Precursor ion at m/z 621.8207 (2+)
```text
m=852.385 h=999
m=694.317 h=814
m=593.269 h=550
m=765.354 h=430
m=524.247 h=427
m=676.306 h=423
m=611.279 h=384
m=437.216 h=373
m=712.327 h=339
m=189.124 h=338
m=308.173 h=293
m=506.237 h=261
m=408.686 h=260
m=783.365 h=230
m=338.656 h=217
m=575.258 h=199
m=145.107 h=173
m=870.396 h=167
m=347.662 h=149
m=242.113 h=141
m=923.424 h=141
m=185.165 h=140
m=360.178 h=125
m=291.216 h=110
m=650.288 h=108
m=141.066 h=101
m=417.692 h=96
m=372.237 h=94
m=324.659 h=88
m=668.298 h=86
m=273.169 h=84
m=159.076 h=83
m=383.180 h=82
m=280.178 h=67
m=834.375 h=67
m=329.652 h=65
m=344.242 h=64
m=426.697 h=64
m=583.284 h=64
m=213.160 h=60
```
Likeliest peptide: (+144.10)-YESSTASALVA
Match probability: 99%
Alternatives: n/a
Molecular formula: C51[13C]3H87N12[15N]O20; Calculated mass: 1241.6261 Da; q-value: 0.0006; Taxon: Homo sapiens; Measured neutral mass: 1241.627 Da
Peaks accounted for: {"b7-18": 852.39, "b5-18": 694.32, "b4-18": 593.27, "b6-18": 765.35, "b3": 524.25, "b4": 611.28, "b2": 437.22, "b5": 712.33, "y2": 189.12, "b1": 308.17, "b3-18": 506.24, "b6": 783.37, "b7": 870.40, "b8-18": 923.42, "internal LV-28": 185.17, "internal AS-18": 141.07, "internal AS": 159.08, "a1": 280.18, "a4": 583.28, "internal LV": 213.16}

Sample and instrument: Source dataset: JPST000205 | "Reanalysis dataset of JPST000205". The specimen is from Homo sapiens. Conditions of this sample: strain: HCT116; material: cells; health: colorectal cancer; itraq mix: metastatic clone (116, 117) vs non-metastatic parent clone (114, 115). Enzyme: trypsin. These spectra were measured on LTQ Orbitrap Velos.